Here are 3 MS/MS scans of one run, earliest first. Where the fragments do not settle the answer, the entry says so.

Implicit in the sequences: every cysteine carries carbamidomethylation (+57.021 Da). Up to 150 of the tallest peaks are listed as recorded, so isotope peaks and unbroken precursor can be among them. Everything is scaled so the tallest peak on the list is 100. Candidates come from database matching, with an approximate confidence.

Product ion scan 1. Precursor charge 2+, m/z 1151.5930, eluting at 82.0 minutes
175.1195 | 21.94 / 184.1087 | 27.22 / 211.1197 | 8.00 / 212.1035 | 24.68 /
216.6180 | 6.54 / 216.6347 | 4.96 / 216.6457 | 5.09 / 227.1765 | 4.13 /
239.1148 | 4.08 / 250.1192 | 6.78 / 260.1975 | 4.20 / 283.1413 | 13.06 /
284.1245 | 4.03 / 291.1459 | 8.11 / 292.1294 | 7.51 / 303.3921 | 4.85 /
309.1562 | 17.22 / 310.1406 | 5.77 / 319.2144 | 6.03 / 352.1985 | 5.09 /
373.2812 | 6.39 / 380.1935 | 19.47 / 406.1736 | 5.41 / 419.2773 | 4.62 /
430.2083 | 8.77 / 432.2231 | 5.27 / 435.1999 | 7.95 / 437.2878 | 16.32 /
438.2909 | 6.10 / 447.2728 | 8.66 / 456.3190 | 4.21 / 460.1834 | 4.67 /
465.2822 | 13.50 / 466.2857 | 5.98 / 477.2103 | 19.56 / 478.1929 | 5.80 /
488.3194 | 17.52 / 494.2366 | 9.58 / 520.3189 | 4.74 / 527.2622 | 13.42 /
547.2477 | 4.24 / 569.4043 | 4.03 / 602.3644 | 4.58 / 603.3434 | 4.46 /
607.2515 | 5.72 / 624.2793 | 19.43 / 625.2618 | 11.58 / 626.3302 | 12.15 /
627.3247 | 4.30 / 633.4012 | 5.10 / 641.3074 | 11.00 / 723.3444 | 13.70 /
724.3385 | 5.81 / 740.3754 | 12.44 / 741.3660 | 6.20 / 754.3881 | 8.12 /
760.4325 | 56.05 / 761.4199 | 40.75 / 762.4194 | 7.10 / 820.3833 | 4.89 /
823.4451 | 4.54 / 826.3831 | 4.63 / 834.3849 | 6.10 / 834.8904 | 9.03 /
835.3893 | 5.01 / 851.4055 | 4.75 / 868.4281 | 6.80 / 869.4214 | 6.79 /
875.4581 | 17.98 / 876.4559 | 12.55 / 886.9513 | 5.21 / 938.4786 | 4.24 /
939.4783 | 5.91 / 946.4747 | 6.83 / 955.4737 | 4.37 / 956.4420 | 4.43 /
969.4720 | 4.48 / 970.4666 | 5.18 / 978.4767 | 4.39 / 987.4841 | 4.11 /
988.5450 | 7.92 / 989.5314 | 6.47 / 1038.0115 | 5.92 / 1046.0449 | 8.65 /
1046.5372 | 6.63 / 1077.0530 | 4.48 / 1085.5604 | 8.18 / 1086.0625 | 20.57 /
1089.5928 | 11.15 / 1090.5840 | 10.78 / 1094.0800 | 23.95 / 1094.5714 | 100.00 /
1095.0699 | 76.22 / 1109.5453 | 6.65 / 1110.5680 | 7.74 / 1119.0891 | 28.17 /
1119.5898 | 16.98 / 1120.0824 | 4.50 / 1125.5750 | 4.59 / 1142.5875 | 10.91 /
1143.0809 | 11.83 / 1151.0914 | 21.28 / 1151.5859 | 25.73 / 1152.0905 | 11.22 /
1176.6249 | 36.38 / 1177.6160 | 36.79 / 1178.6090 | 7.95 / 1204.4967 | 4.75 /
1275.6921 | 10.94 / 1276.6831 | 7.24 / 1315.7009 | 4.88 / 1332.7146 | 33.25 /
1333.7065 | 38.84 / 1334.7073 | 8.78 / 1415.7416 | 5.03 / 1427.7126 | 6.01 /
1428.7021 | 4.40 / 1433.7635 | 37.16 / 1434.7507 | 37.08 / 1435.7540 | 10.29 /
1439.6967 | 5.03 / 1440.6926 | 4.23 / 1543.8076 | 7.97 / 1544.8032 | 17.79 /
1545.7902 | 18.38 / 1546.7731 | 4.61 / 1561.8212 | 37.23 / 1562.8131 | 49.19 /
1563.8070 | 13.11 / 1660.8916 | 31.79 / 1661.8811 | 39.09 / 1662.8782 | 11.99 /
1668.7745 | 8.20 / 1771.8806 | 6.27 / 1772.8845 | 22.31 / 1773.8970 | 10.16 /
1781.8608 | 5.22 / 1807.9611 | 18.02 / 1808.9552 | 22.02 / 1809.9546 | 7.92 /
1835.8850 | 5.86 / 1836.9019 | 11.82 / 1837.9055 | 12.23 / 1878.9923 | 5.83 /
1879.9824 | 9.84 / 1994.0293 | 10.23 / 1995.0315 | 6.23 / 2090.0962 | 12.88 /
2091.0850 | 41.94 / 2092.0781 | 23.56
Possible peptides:
* NPPNAFVQ[Deamidated]TGVSTIDGTNTLVR | 50%
* NPPN[Deamidated]AFVQTGVSTIDGTNTLVR | 35%
Positional isomers that this scan does not fully resolve.
Species: Methanococcus maripaludis
Annotation (first sequence): 175.1195 -> y1 | 184.1087 -> a2 | 212.1035 -> b2 | 283.1413 -> internal PNA | 291.1459 -> b3-H2O | 292.1294 -> b3-NH3 | 309.1562 -> b3 | 380.1935 -> internal PPNA | 406.1736 -> b4-NH3 | 430.2083 -> internal PNAF | 432.2231 -> internal NAFV | 477.2103 -> b5-NH3 | 488.3194 -> y4 | 494.2366 -> b5 | 527.2622 -> internal PPNAF | 602.3644 -> y5 | 624.2793 -> b6-NH3 | 626.3302 -> internal PPNAFV | 641.3074 -> b6 | 723.3444 -> b7-NH3 | 740.3754 -> b7 | 760.4325 -> y7 | 851.4055 -> b8-H2O | 875.4581 -> y8 | 876.4559 -> y8 13C | 970.4666 -> b9 | 988.5450 -> y9 | 1046.0449 -> y20^2+ | 1046.5372 -> y20^2+ 13C | 1085.5604 -> y21-H2O^2+ | 1086.0625 -> y21-NH3^2+ | 1089.5928 -> y10 | 1094.5714 -> y21^2+ | 1095.0699 -> y21^2+ 13C | 1142.5875 -> p-H2O^2+ | 1143.0809 -> p-H2O^2+ 13C | 1151.5859 -> p^2+ | 1152.0905 -> p^2+ 13C | 1176.6249 -> y11 | 1275.6921 -> y12 | 1315.7009 -> y13-NH3 | 1332.7146 -> y13 | 1333.7065 -> y13 13C | 1334.7073 -> y13 13C2 | 1415.7416 -> y14-H2O | 1427.7126 -> b14 | 1433.7635 -> y14 | 1544.8032 -> y15-H2O | 1545.7902 -> y15-NH3 | 1562.8131 -> y15 | 1563.8070 -> y15 13C | 1661.8811 -> y16 | 1662.8782 -> y16 13C | 1808.9552 -> y17 | 1809.9546 -> y17 13C | 1879.9824 -> y18 | 1994.0293 -> y19 | 1995.0315 -> y19 13C | 2091.0850 -> y20 | 2092.0781 -> y20 13C

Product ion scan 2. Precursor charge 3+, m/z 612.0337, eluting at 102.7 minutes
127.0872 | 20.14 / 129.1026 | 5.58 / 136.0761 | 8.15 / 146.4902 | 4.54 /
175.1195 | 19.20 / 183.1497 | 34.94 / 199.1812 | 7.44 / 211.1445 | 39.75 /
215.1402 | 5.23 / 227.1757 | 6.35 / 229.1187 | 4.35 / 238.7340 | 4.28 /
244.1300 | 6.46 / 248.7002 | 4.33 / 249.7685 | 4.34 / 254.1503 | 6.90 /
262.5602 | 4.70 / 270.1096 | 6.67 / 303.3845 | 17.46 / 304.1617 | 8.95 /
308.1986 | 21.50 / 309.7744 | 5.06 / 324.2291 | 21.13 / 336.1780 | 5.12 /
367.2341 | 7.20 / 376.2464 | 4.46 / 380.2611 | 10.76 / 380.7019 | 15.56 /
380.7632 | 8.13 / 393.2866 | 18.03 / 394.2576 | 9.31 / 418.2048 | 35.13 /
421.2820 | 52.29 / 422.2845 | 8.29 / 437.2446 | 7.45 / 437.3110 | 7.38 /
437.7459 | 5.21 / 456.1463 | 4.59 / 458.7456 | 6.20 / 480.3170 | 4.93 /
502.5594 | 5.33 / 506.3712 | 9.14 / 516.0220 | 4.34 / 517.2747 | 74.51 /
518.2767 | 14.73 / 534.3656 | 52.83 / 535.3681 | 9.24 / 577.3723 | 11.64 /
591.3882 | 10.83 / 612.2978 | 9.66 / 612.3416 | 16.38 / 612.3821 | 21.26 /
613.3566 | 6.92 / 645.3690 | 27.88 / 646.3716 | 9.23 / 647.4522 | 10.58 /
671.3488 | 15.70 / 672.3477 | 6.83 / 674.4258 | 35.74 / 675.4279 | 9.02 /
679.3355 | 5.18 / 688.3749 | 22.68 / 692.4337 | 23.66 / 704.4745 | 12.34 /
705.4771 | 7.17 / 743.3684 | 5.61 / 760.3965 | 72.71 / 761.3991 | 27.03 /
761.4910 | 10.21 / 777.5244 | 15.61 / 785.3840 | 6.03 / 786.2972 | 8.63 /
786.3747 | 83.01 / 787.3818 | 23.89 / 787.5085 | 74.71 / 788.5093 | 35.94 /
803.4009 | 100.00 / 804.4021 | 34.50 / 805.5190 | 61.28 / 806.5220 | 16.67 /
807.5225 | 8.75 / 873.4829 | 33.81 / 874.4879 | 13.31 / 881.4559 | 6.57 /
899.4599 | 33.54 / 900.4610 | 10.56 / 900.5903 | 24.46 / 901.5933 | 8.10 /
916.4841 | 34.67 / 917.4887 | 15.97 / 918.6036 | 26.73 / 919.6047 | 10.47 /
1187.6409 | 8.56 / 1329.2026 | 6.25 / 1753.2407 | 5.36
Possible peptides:
* IPPLILGTILDK[Carbamyl]VNER | 85%
* none of these | 15%
Species: Methanococcus maripaludis
Annotation: 175.1195 -> y1 | 183.1497 -> a2 | 199.1812 -> internal LI-CO | 211.1445 -> b2 | 215.1402 -> internal TI | 227.1757 -> internal LI | 229.1187 -> internal LD | 304.1617 -> y2 | 308.1986 -> b3 | 324.2291 -> internal PLI | 336.1780 -> y5-NH3^2+ | 393.2866 -> a4 | 418.2048 -> y3 | 421.2820 -> b4 | 422.2845 -> b4 13C | 437.3110 -> internal PLIL | 458.7456 -> y7^2+ | 506.3712 -> a5 | 517.2747 -> y4 | 518.2767 -> y4 13C | 534.3656 -> b5 | 535.3681 -> b5 13C | 591.3882 -> internal PPLILG | 647.4522 -> b6 | 671.3488 -> y5-NH3 | 672.3477 -> y5-NH3 13C | 688.3749 -> y5 | 704.4745 -> b7 | 705.4771 -> b7 13C | 777.5244 -> a8 | 785.3840 -> y6-H2O | 786.3747 -> y6-NH3 | 787.3818 -> y6-NH3 13C | 787.5085 -> b8-H2O | 788.5093 -> b8-H2O 13C | 803.4009 -> y6 | 804.4021 -> y6 13C | 805.5190 -> b8 | 806.5220 -> b8 13C | 807.5225 -> b8 13C2 | 899.4599 -> y7-NH3 | 900.4610 -> y7-NH3 13C | 900.5903 -> b9-H2O | 901.5933 -> b9-H2O 13C | 916.4841 -> y7 | 917.4887 -> y7 13C | 918.6036 -> b9 | 919.6047 -> b9 13C | 1187.6409 -> y10

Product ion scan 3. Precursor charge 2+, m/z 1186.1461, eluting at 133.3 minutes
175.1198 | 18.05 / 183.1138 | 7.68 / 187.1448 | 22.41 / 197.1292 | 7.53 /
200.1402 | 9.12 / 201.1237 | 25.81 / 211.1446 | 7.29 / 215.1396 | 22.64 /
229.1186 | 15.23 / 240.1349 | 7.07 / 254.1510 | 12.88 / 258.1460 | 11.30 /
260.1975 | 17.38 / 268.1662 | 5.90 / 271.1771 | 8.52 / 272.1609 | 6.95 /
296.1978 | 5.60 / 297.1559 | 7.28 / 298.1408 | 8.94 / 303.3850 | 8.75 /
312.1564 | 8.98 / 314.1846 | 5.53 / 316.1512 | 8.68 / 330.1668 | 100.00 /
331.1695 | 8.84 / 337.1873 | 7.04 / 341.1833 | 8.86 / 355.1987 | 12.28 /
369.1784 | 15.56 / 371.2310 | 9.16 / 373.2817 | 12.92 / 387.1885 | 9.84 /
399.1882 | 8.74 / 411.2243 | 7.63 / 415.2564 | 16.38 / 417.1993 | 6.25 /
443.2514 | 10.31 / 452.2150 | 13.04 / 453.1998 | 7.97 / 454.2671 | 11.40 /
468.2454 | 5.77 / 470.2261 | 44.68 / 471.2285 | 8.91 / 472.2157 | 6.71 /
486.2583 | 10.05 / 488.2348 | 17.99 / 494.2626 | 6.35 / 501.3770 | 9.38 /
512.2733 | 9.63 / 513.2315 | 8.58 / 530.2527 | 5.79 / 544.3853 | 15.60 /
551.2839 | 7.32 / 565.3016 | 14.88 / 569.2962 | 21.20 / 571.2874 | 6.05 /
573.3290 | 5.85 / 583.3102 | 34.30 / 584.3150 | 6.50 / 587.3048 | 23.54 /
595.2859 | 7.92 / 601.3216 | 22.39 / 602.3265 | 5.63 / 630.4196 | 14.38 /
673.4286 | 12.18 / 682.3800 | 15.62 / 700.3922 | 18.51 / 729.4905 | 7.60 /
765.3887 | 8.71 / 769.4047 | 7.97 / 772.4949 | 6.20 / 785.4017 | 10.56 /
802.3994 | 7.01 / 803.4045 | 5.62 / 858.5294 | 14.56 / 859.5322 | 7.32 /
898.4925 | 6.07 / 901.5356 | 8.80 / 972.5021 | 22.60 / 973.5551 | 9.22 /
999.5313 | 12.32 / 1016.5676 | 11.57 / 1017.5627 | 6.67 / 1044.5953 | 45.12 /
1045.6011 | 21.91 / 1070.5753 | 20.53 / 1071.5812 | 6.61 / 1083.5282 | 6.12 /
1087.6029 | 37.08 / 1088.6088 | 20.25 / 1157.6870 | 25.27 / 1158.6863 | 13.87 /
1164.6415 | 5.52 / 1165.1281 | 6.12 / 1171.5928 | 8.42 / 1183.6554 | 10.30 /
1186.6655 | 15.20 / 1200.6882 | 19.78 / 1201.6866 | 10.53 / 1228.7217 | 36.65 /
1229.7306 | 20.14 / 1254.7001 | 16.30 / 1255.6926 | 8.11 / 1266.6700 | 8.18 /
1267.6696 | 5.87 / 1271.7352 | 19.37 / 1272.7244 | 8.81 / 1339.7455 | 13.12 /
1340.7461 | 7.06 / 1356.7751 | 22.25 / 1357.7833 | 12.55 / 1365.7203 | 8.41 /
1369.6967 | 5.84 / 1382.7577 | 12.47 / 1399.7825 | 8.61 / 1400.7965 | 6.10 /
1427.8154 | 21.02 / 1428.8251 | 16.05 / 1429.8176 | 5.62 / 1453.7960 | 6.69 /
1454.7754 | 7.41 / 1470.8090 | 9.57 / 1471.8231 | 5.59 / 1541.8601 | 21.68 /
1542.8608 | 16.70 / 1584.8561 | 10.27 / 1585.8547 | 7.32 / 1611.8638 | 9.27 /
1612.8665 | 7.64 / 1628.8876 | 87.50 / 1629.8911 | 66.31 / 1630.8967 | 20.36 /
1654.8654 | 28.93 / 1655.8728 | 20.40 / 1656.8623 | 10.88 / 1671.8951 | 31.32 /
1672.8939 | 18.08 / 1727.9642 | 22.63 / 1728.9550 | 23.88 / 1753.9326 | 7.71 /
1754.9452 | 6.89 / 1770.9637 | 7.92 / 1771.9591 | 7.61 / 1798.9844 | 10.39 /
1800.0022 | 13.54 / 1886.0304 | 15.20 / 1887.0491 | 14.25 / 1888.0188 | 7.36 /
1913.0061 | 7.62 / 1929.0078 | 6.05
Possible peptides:
* TLDISAVSNAQAIADEVEK[Carbamyl]ILK | 35%
* none of these | 65%
Annotation: 183.1138 -> internal IS-H2O | 187.1448 -> a2 | 197.1292 -> b2-H2O | 201.1237 -> internal IS | 215.1396 -> b2 | 229.1186 -> internal LD | 240.1349 -> internal SAV-H2O | 254.1510 -> internal ISA-H2O | 258.1460 -> internal SAV | 260.1975 -> y2 | 272.1609 -> internal ISA | 298.1408 -> internal DIS-H2O | 312.1564 -> b3-H2O | 316.1512 -> internal DIS | 330.1668 -> b3 | 331.1695 -> b3 13C | 371.2310 -> internal ISAV | 373.2817 -> y3 | 387.1885 -> internal DISA | 415.2564 -> a4 | 443.2514 -> b4 | 512.2733 -> b5-H2O | 544.3853 -> y4 | 573.3290 -> a6 | 583.3102 -> b6-H2O | 584.3150 -> b6-H2O 13C | 601.3216 -> b6 | 602.3265 -> b6 13C | 673.4286 -> y5 | 682.3800 -> b7-H2O | 700.3922 -> b7 | 769.4047 -> b8-H2O | 772.4949 -> y6 | 901.5356 -> y7 | 972.5021 -> b10 | 999.5313 -> y8-NH3 | 1016.5676 -> y8 | 1017.5627 -> y8 13C | 1070.5753 -> y9-NH3 | 1071.5812 -> y9-NH3 13C | 1083.5282 -> b11-NH3 | 1087.6029 -> y9 | 1088.6088 -> y9 13C | 1171.5928 -> b12 | 1183.6554 -> y10-NH3 | 1200.6882 -> y10 | 1201.6866 -> y10 13C | 1254.7001 -> y11-NH3 | 1255.6926 -> y11-NH3 13C | 1266.6700 -> b13-H2O | 1267.6696 -> b13-H2O 13C | 1271.7352 -> y11 | 1382.7577 -> y12-NH3 | 1399.7825 -> y12 | 1400.7965 -> y12 13C | 1453.7960 -> y13-NH3 | 1470.8090 -> y13 | 1471.8231 -> y13 13C | 1584.8561 -> y14 | 1585.8547 -> y14 13C | 1654.8654 -> y15-NH3 | 1655.8728 -> y15-NH3 13C | 1656.8623 -> y15-NH3 13C2 | 1671.8951 -> y15 | 1672.8939 -> y15 13C | 1753.9326 -> y16-NH3 | 1754.9452 -> y16-NH3 13C | 1770.9637 -> y16 | 1771.9591 -> y16 13C

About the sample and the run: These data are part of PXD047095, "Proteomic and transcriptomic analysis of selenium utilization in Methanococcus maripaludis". Source species: Methanococcus maripaludis. Conditions of this sample: strain: JJ (DSM 2067); genome: CP026606; material: cells; medium: McSe medium. The protease used was trypsin. Run on Q Exactive, fragmented with HCD.